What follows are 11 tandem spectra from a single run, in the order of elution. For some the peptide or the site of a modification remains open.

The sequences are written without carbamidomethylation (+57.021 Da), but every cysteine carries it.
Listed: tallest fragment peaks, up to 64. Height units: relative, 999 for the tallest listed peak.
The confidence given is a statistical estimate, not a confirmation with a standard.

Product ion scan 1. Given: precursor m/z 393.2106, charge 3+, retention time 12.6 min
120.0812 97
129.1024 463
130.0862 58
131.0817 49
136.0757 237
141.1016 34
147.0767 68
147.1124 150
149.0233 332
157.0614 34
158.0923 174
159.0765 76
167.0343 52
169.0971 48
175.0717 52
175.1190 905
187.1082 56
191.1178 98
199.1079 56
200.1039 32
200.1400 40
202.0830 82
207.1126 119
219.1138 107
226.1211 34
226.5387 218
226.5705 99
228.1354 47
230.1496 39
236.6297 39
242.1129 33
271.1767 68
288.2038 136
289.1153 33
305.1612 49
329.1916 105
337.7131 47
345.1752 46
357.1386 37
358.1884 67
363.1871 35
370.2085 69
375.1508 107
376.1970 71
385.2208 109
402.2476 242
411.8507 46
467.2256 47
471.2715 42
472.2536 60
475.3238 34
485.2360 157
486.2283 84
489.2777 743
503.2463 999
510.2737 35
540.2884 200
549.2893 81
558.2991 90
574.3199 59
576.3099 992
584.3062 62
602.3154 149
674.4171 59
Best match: KTGTDVSSNLR - secure
Modified residues: none | Intensity explained: 66% | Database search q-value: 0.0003 | Stretches of unproven order: K1-T2, G3-D5
Identified fragments:
175.12 y1
288.20 y2
402.25 y3
489.28 y4
576.31 y5
230.15 b2
503.25 b5
602.32 b6
345.18 b7^2
158.09 y1-17
271.18 y2-17
385.22 y3-17
471.27 y4-18
472.25 y4-17
236.63 y4-17^2
558.30 y5-18
329.19 y6-18^2
370.21 b4-18
485.24 b5-18
584.31 b6-18
574.32 a6
131.08 internal TG-28
147.08 internal SS-28
157.06 internal SS-18
159.08 internal TG
169.10 internal VS-18
175.07 internal SS
187.11 internal VS
200.14 internal NL-28
202.08 internal SN
228.14 internal NL
289.12 internal SSN
375.15 internal TGTD

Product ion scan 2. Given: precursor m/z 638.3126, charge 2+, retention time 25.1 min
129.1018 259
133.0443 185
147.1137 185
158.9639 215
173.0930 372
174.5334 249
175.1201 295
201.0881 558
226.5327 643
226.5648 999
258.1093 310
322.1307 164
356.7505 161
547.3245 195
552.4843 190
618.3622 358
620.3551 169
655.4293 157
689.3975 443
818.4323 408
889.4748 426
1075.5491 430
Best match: AEGEAEAAATISR - secure
Modified residues: none | Intensity explained: 51% | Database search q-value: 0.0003 | Stretches of unproven order: A1-E2, A9-S12
Identified fragments:
175.12 y1
547.32 y5
618.36 y6
689.40 y7
818.43 y8
889.47 y9
1075.55 y11
201.09 b2
258.11 b3
173.09 a2

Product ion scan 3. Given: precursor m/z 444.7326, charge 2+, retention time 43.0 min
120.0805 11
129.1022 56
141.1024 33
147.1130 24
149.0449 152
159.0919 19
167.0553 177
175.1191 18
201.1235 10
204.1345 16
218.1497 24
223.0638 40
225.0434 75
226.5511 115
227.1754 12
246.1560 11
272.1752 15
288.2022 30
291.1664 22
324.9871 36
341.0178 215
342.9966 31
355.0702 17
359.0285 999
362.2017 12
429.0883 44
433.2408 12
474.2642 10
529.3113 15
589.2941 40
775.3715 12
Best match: LWDVEAR - probable
Modified residues: none | Intensity explained: 5% | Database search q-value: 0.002 | Stretches of unproven order: V4-E5
Identified fragments:
175.12 y1
246.16 y2
474.26 y4
589.29 y5
775.37 y6
272.18 a2
159.09 imm W

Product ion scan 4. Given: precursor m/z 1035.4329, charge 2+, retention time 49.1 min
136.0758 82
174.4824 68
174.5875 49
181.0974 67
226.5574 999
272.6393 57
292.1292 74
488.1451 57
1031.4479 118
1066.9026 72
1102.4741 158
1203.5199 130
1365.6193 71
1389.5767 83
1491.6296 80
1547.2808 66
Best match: YQCQTWTAGGNAAYCYR - probable
Modified residues: only the fixed ones | Intensity explained: 20% | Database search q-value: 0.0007 | Stretches of unproven order: Y1-Q2, C3-W6, A8-R17
Identified fragments:
1102.47 y10
1203.52 y11
292.13 b2
136.08 imm Y

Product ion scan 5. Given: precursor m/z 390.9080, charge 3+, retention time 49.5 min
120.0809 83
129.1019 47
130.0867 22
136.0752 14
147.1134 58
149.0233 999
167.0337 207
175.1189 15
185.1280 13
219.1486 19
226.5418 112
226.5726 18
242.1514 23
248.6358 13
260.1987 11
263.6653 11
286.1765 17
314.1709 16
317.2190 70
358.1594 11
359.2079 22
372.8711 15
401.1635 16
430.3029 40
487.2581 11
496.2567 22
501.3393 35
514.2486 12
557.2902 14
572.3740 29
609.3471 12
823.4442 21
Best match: IKDELAAIGLK - probable
Modified residues: none | Intensity explained: 15% | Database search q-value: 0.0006 | Stretches of unproven order: I1-L5
Identified fragments:
147.11 y1
260.20 y2
317.22 y3
430.30 y4
501.34 y5
572.37 y6
129.10 y1-18
130.09 y1-17

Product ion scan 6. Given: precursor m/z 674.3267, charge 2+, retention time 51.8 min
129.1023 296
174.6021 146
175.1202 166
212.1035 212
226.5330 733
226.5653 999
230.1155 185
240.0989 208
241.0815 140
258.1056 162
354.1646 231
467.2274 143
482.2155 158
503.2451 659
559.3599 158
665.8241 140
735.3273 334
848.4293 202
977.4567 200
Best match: QEIEITMPDGSK - probable
Modified residues: none | Intensity explained: 53% | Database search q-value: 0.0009 | Stretches of unproven order: Q1-E2, T6-M7, P8-K12
Identified fragments:
503.25 y5
735.33 y7
848.43 y8
977.46 y9
258.11 b2
129.10 y1-18
240.10 b2-18
241.08 b2-17
354.16 b3-17
482.22 b4-18
230.12 a2
665.82 prec-17^2

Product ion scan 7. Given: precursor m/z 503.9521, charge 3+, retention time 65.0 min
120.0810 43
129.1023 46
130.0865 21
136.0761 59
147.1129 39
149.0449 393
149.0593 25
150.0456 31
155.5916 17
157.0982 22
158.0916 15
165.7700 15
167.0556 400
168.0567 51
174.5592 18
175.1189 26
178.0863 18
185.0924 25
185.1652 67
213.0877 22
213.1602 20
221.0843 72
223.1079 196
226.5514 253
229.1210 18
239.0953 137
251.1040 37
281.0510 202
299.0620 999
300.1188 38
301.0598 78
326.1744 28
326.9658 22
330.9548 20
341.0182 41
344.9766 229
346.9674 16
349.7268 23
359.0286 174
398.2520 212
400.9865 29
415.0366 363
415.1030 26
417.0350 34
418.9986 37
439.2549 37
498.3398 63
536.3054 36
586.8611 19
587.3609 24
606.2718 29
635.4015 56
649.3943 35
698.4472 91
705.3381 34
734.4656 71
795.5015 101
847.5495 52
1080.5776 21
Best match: SYSPDLIVHPILR - probable
Modified residues: none | Intensity explained: 12% | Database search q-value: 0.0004 | Stretches of unproven order: S1-Y2, P4-L6, P10-L12
Identified fragments:
175.12 y1
498.34 y4
635.40 y5
734.47 y6
847.55 y7
586.86 y10^2
251.10 b2
158.09 y1-17
223.11 a2
136.08 imm Y
587.36 y10^2 isotope

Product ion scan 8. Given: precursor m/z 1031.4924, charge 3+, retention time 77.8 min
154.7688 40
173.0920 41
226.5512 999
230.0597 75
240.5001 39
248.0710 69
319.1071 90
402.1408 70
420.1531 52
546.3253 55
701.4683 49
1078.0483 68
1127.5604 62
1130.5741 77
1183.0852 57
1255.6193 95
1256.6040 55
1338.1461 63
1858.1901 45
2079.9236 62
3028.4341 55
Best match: CSATYGAQTFEAAGSLSFLPDRTDGGSVVK - uncertain
Identified fragments:
546.33 y6
1130.57 y11
1127.56 y22^2
1255.62 y25^2
248.07 b2
319.11 b3
420.15 b4
1183.09 y23-17^2
230.06 b2-18
402.14 b4-18

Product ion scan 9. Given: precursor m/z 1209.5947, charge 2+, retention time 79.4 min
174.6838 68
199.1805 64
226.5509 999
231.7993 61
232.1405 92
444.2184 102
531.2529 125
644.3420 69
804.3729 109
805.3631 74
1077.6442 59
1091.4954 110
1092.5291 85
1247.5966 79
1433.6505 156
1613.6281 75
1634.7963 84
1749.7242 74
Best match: ILSINEDTVDAGVTSVCISPDGR - probable
Modified residues: only the fixed ones | Intensity explained: 36% | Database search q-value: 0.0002 | Stretches of unproven order: I1-V9, D10-A11, G12-V13, T14-V16, P20-D21, G22-R23
Identified fragments:
232.14 y2
444.22 y4
531.25 y5
644.34 y6
804.37 y7
1091.50 y10
1247.60 y12
1433.65 y14
199.18 a2

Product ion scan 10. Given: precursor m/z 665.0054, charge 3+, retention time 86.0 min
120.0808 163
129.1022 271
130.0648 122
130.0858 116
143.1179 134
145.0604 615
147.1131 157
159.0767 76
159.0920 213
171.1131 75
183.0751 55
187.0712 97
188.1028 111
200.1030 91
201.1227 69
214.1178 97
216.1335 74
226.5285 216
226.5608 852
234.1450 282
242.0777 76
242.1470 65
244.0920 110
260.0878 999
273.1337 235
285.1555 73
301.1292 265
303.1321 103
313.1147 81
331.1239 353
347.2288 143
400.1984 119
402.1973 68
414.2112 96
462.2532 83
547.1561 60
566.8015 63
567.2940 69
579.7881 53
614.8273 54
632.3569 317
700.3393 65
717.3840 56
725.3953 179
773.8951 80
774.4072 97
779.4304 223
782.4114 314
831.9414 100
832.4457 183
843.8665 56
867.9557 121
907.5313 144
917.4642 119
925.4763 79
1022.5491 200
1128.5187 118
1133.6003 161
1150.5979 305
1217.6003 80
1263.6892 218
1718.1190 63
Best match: SGDAVNWLQDKFGLDLSK - secure
Modified residues: none | Intensity explained: 73% | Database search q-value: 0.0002 | Stretches of unproven order: S1-G2, G13-L14
Identified fragments:
147.11 y1
234.15 y2
347.23 y3
462.25 y4
632.36 y6
779.43 y7
907.53 y8
1022.55 y9
1150.60 y10
1263.69 y11
725.40 y12^2
782.41 y13^2
831.94 y14^2
145.06 b2
260.09 b3
331.12 b4
129.10 y1-18
130.09 y1-17
216.13 y2-18
566.80 y10-18^2
567.29 y10-17^2
773.90 y13-17^2
242.08 b3-18
313.11 b4-18
303.13 a4
143.12 internal AV-28
159.08 internal DA-28
171.11 internal AV
187.07 internal DA
201.12 internal LS
214.12 internal VN
244.09 internal QD
273.13 internal NW-28
285.16 internal AVN
301.13 internal NW
400.20 internal VNW
414.21 internal NWL
120.08 imm F
159.09 imm W
832.45 y14^2 isotope

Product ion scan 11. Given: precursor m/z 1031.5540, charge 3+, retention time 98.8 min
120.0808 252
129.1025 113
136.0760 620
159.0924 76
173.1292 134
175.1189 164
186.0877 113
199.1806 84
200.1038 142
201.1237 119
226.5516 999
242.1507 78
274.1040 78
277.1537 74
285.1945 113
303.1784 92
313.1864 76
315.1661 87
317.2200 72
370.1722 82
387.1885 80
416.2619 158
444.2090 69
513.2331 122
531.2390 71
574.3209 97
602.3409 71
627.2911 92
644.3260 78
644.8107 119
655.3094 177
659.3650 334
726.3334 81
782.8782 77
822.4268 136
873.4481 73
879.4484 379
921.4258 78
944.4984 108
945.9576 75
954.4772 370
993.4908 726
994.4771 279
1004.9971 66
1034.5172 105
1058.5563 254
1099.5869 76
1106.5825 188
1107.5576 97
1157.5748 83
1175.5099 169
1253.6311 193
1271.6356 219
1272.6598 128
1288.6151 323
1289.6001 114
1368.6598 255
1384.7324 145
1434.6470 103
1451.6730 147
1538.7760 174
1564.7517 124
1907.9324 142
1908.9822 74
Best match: AGALPILTSLAESDAGQILNVNADIAAGELGK - probable
Modified residues: none | Intensity explained: 15% | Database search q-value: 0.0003 | Stretches of unproven order: A1-A3, P5-I18, N20-V21, A23-A26, A27-E29, L30-K32
Identified fragments:
317.22 y3
574.32 y6
944.50 y10
1058.56 y11
1271.64 y13
1384.73 y14
200.10 b3
313.19 b4
129.10 y1-18
1253.63 y13-18
1034.52 y21-17^2
285.19 a4

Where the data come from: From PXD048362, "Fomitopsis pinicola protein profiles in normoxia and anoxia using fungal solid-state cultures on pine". Origin (species): Fomitopsis pinicola. Protein digestion was performed with trypsin. Spectra from Orbitrap Exploris 480.